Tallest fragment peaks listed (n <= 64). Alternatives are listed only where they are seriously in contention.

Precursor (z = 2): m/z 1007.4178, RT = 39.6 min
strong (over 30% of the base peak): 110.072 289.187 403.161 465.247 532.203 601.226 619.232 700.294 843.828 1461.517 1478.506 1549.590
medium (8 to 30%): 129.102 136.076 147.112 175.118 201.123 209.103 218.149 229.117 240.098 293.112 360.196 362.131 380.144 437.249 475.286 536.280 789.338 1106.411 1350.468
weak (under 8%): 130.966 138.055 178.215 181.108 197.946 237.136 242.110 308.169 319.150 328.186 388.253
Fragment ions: {"110.07": "immonium H", "175.12": "y1", "181.11": "internal HA-CO", "201.12": "a2", "209.10": "internal HA", "229.12": "b2", "237.14": "internal VH", "308.17": "internal VHA", "328.19": "b3", "360.20": "y3", "437.25": "a4", "465.25": "b4", "536.28": "b5", "843.83": "y14 2+", "1106.41": "y9", "1350.47": "y11", "1461.52": "y12-NH3", "1549.59": "y13"}
Proposed sequence: DLVHAQEDDDEEEEGQR - confident, 99%
PTMs: none
Theoretical neutral mass: 2012.8195 Da
Error: +0.8 ppm
Matched intensity: 50%
Cleavages seen: 8 of 16
Neutral mass: 2012.821 Da
Residues the ladder does not order: D1-L2, E7-D8, D9-E14, G15-Q16

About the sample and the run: The biological material was derived from Gallus gallus. Sample details: strain: specific-pathogen-free White Leghorn; material: spleen; time: 4 days post-infection. Protease used: trypsin. MS used: Q Exactive.